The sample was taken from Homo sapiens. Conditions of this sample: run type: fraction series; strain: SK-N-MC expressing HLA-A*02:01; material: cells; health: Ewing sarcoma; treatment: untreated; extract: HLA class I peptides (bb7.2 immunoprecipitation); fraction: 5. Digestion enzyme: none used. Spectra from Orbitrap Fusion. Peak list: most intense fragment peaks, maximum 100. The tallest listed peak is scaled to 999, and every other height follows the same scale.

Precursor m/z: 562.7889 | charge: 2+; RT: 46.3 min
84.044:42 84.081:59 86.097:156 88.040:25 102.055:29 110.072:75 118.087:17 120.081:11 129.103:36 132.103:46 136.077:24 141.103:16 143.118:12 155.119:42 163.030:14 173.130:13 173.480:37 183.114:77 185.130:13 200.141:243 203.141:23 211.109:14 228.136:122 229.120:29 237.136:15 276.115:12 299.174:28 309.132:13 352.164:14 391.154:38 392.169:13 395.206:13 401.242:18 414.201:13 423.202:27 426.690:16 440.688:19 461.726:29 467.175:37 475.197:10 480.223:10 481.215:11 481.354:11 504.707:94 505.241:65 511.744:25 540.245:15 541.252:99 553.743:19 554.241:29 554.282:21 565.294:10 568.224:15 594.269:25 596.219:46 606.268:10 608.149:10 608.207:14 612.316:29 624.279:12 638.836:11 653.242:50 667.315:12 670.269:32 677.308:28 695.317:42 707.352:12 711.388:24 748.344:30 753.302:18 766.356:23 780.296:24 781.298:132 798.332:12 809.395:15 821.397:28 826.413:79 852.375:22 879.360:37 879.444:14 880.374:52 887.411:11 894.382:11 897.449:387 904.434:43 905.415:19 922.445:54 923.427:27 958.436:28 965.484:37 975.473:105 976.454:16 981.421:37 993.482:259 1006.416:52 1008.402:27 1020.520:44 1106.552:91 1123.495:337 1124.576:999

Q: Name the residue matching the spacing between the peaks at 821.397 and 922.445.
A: With a residue mass of 101.048, threonine (T) matches the gap of 101.048.

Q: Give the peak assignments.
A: 132.103 y1; 203.141 y2; 612.316 y6; 711.388 y7; 826.413 y8; 897.449 y9; 228.136 b2; 299.174 b3; 414.201 b4; 707.352 b7; 821.397 b8; 922.445 b9; 461.726 b9^2+; 993.482 b10; 185.130 y2-H2O; 879.444 y9-H2O; 211.109 b2-NH3; 904.434 b9-H2O; 905.415 b9-NH3; 975.473 b10-H2O; 976.454 b10-NH3; 200.141 a2; 965.484 a10; 554.282 p-NH3^2+; 1124.576 p; 309.132 HGN internal; 352.164 DVH internal; 423.202 ADVH internal; 86.097 imm. L/I; 88.040 imm. D; 110.072 imm. H

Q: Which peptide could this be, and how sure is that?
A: NLADVHGNTAL
P(correct): 0.99
Runners-up: none found